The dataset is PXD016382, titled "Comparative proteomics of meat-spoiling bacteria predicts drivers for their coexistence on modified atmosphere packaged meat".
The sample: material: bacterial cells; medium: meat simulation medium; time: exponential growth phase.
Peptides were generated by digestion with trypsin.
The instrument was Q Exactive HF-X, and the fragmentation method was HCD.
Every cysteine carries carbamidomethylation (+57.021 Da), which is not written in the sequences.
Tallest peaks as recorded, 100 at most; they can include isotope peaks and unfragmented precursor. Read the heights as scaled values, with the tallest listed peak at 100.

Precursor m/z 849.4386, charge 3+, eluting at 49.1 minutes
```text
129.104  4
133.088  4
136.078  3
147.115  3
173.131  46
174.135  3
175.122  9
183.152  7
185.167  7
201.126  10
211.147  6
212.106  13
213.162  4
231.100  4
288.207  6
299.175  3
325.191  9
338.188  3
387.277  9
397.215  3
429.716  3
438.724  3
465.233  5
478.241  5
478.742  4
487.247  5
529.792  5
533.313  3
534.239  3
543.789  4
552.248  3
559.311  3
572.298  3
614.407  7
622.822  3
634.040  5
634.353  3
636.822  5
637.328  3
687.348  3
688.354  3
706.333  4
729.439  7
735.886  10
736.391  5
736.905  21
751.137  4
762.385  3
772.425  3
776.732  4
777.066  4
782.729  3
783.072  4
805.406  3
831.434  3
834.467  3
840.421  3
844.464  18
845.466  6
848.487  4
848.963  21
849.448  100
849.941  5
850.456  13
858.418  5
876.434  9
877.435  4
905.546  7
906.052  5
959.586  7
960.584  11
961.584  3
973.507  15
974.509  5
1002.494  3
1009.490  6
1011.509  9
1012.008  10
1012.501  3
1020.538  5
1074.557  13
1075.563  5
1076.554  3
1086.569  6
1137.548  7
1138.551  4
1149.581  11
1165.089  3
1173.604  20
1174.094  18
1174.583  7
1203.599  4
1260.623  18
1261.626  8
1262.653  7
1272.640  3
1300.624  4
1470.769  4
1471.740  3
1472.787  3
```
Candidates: {"SIPNIPHESTPIGETEDDNIVIR": 0.99}
Mods: none; Calculated monoisotopic mass: 2545.2660 Da; Source protein: Serine--tRNA ligase (serS, A0A1D2L135); Protein's organism: Brochothrix thermosphacta; Specificity: one end was not made by the enzyme; Residues whose order the peaks leave open: S1-I2, P3-I5, P6-T10, N19-I20
Fragment ions: a2 at 173.131, b11 at 1173.604, y11 at 1260.623, y7 at 844.464, y8 at 973.507, y9 at 1074.557, internal PN at 212.106, b2 at 201.126, y13^2+ at 735.886, y18^2+ iso1 at 1012.008, y3 at 387.277, y18^2+ at 1011.509, internal IPN at 325.191, y1 at 175.122, y11 iso1 at 1261.626, y5 at 614.407, internal IP-CO at 183.152, y6 at 729.439, internal IV-CO at 185.167, y2 at 288.207, internal IP at 211.147, y7 iso1 at 845.466, y13^2+ iso1 at 736.391, y9 iso1 at 1075.563, y8 iso1 at 974.509, internal IV at 213.162, y13 at 1470.769, y10 at 1203.599, internal ET at 231.100, y18^2+ iso2 at 1012.501, internal PNIPHE at 688.354, internal PHEST at 552.248, a2 iso1 at 174.135, y18-H2O^2+ at 1002.494, internal PIGE at 397.215